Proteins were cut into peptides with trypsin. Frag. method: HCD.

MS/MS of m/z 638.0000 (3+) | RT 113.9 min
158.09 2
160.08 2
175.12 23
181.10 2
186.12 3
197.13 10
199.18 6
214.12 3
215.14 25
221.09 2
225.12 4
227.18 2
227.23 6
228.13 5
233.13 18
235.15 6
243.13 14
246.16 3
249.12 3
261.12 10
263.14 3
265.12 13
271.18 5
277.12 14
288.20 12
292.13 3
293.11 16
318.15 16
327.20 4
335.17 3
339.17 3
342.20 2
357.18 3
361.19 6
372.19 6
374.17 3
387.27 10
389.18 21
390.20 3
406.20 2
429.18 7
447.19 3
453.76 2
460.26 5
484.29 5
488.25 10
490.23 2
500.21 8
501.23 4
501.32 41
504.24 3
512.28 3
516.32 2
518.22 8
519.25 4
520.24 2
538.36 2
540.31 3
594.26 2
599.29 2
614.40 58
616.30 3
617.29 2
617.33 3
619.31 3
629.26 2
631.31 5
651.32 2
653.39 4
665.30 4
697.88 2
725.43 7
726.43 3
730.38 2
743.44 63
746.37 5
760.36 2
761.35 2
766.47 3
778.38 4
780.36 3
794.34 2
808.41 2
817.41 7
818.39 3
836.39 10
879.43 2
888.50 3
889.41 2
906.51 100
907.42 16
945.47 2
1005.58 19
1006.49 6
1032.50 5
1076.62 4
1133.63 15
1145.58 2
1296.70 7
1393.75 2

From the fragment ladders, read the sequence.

At charge 3+, a precursor m/z of 638.0000 gives a neutral mass of 1910.978 Da.

y ions read from the C-terminal end; the starting point is water plus a proton (19.018):
y1 175.12: +156.10 = R
y2 288.20: +113.08 = L/I
y3 387.27: +99.07 = V
y4 501.32: +114.05 = N
y5 614.40: +113.08 = L/I
y6 743.44: +129.04 = E
y7 906.51: +163.07 = Y
y8 1005.58: +99.07 = V
y9 1076.62: +71.04 = A
y10 1133.63: +57.01 = G
y11 1296.70: +163.07 = Y
y12 1393.75: +97.05 = P
Whole peptide (MH+) minus the last y ion: 518.24 = residues left unassigned

b series, N-terminal residue first, counted from a proton (1.007):
b2 243.13: +242.12 = a gap that may be E + L/I, or K + N (this step gives no order)
b3 390.20: +147.07 = F
b4 519.25: +129.05 = E
b5 616.30: +97.05 = P
b7 836.39: +220.09 = a gap that may be G + Y (this step gives no order)
b8 907.42: +71.03 = A
b9 1006.49: +99.07 = V

Combined: {242.12}FEPYGAVYELNVLR. These steps give only the mass of each gap. Leu and Ile weigh the same, so both are written L.

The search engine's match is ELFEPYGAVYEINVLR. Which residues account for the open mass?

- EL: calculated 242.127, observed 242.12
Peptide mass: 1910.978 Da (calculated).

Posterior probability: 99%
Labelled peaks: y7 906.51 | y6 743.44 | y5 614.40 | y4 501.32 | a2 215.14 | y1 175.12 | internal PYGA 389.18 | y8 1005.58 | internal PY-CO 233.13 | internal PYG 318.15 | internal YE 293.11 | b8 907.42 | y10 1133.63 | b2 243.13 | internal FE 277.12 | internal YE-CO 265.12 | y2 288.20 | internal PYGAV 488.25 | y3 387.27 | internal PY 261.12 | b7 836.39 | y6-H2O 725.43 | y11 1296.70 | b3-H2O 372.19 | internal VY-CO 235.15 | b9 1006.49 | y4-NH3 484.29 | internal IN 228.13 | y2-NH3 271.18 | b2-H2O 225.12 | y9 1076.62 | b4 519.25 | internal INV 327.20 | b4-H2O 501.23 | internal FE-CO 249.12 | internal FEP 374.17 | y7-H2O 888.50 | b3 390.20 | internal EPYG 447.19 | internal NV 214.12 | internal EIN 357.18 | internal EIN-H2O 339.17 | internal NV-CO 186.12 | internal YGA 292.13 | b5 616.30 | internal VY 263.14 | b8-H2O 889.41 | internal YEIN 520.24 | y1-NH3 158.09 | y12 1393.75 | a8 879.43 | b6-H2O 761.35 | internal PYGAVY 651.32 | y7++ 453.76 | internal YG 221.09
Probably mixed in: ILDPTLLLSQAEIEEAR [z=3] - b2 227.18 | y2 246.16 | b3 342.20 | y4 504.24 | b5 540.31 | y5 617.33 | b6 653.39 | y6 746.37 | b7 766.47 | y7 817.41 | y8 945.47 | y9 1032.50 | y10 1145.58